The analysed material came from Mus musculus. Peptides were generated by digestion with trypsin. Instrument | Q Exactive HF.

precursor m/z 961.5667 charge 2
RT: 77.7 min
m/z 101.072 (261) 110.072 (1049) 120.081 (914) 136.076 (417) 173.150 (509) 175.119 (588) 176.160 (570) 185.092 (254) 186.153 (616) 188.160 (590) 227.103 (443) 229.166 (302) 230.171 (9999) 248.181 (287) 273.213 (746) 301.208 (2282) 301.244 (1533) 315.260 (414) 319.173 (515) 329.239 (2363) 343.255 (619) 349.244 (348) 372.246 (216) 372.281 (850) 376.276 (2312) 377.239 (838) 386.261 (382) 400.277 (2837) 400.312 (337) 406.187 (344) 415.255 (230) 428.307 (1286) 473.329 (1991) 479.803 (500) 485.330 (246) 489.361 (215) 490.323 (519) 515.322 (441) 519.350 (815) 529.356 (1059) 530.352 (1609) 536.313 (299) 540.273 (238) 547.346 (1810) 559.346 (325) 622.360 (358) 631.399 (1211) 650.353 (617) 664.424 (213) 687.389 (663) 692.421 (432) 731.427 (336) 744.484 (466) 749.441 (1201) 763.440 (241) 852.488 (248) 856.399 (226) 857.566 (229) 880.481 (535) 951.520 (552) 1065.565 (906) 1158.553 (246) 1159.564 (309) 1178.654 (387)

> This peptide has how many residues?
The peptide has 14 residues.

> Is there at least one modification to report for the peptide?
Yes, the peptide is modified: a TMT 6/10/11-plex tag on the N-terminus and a TMT 6/10/11-plex tag on K14.

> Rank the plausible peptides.
(+229.16)-VVTYGMANLLTGPK(+229.16) 99%

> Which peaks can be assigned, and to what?
136.076 (immonium Y), 230.171 (whole tag), 301.244 (a1+), 329.239 (b1+), 376.276 (y1+), 400.312 (a2+), 428.307 (b2+), 473.329 (y2+), 529.356 (b3+), 530.352 (y3+), 631.399 (y4+), 664.424 (a4+), 692.421 (b4+), 731.427 (b5-H2O+), 744.484 (y5+), 749.441 (b5+), 852.488 (a6+), 857.566 (y6+), 880.481 (b6+), 951.520 (b7+), 1065.565 (b8+), 1178.654 (b9+)

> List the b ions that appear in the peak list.
b1, b2, b3, b4, b5, b6, b7, b8 and b9.

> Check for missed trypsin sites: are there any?
None were missed.

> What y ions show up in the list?
y1, y2, y3, y4, y5 and y6.